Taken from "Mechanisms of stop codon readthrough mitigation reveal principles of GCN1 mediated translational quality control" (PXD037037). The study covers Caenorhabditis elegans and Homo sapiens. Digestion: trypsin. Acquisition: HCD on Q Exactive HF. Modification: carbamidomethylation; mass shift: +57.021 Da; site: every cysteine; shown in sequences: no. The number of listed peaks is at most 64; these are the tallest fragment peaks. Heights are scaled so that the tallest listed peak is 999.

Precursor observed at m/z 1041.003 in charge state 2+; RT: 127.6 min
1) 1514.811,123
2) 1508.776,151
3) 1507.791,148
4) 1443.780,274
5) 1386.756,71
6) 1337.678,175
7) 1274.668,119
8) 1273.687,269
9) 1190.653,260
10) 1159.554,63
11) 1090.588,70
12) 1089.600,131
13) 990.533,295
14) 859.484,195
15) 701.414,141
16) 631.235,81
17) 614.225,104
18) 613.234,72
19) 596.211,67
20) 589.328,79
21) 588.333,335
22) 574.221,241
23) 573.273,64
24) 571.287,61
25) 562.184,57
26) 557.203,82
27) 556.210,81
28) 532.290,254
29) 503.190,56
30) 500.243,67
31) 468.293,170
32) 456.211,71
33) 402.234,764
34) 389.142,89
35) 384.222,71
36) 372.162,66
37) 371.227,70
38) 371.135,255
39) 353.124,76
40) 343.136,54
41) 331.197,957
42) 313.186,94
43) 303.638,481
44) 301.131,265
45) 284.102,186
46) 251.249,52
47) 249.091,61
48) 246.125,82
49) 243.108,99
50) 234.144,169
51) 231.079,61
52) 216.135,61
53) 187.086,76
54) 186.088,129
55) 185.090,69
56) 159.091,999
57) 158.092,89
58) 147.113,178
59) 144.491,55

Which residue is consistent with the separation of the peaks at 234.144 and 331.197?
The difference is 97.053, which corresponds to proline (P), residue mass 97.053.

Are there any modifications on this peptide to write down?
Yes - oxidation on M8.

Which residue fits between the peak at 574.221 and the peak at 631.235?
The distance between the peaks is 57.014, which fits the residue mass of glycine (G), 57.021.

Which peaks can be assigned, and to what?
y1 147.113 | internal NA-28 158.092 | imm(W) 159.091 | internal PS 185.090 | internal NA 186.088 | y2-18 216.135 | internal M(ox)T-18 231.079 | y2 234.144 | internal NAG 243.108 | internal M(ox)T 249.091 | internal WN 301.131 | y3-18 313.186 | y3 331.197 | b3-18 371.135 | internal ALSV 371.227 | y4-18 384.222 | b3 389.142 | y4 402.234 | b4 503.190 | b5-18 556.210 | b5-17 557.203 | b5 574.221 | y6 588.333 | b6-18 613.234 | b6-17 614.225 | b6 631.235 | y7 701.414 | y9 859.484 | y10 990.533 | y11 1089.600 | y12 1190.653 | y13-64 1273.687 | y13 1337.678 | y14-64 1386.756 | y15-64 1443.780 | y15 1507.791

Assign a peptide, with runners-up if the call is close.
1. DSWNAGIM(ox)TVMSALSVAPSK | 99%

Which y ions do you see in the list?
y1, y2, y3, y4, y6, y7, y9, y10, y11, y12, y13 and y15.

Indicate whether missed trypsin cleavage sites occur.
No, none.